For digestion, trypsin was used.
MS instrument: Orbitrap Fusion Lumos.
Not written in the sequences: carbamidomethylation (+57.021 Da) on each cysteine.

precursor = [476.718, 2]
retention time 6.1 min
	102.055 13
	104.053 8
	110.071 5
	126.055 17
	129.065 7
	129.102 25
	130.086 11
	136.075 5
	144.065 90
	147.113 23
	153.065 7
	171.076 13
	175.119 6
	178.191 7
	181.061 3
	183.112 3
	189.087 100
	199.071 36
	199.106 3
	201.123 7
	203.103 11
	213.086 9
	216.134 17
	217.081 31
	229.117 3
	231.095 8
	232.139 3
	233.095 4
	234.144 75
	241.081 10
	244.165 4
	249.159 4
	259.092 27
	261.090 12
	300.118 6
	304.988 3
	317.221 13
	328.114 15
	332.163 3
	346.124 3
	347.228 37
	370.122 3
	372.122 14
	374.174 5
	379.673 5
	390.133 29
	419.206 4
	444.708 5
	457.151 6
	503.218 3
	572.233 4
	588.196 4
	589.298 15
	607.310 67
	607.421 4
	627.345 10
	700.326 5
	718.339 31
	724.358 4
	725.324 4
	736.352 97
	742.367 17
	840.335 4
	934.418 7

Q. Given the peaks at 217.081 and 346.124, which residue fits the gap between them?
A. It works out to 129.043, which fits glutamate (E) (residue mass 129.043).

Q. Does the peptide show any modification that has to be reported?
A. Modifications to report: none.

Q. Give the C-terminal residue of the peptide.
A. Lysine, symbol K.

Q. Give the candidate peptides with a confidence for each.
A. DTEEMLSK
Confidence: very strong

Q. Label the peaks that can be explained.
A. imm. E (102.06); imm. M (104.05); y1-H2O (129.10); y1-NH3 (130.09); y1 (147.11); int. LS-H2O (183.11); a2 (189.09); b2-H2O (199.07); int. LS (201.12); int. TE-CO (203.10); int. TE-H2O (213.09); y2-H2O (216.13); b2 (217.08); int. TE (231.10); int. EM-CO (233.10); y2 (234.14); int. EE-H2O (241.08); int. EE (259.09); int. EM (261.09); b3-H2O (328.11); int. MLS (332.16); b3 (346.12); y3 (347.23); int. EEM-H2O (372.12); int. EML (374.17); int. EEM (390.13); y7²⁺ (419.21); b4-H2O (457.15); int. EEML (503.22); b5-H2O (588.20); y5-H2O (589.30); y5 (607.31); y6-H2O (718.34); y6 (736.35)

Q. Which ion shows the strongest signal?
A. Ion: a2. m/z: 189.087. Corresponds to the first 2 residues (DT), charge 1+, minus CO.

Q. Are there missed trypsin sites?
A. None were missed.

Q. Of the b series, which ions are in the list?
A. b2 and b3.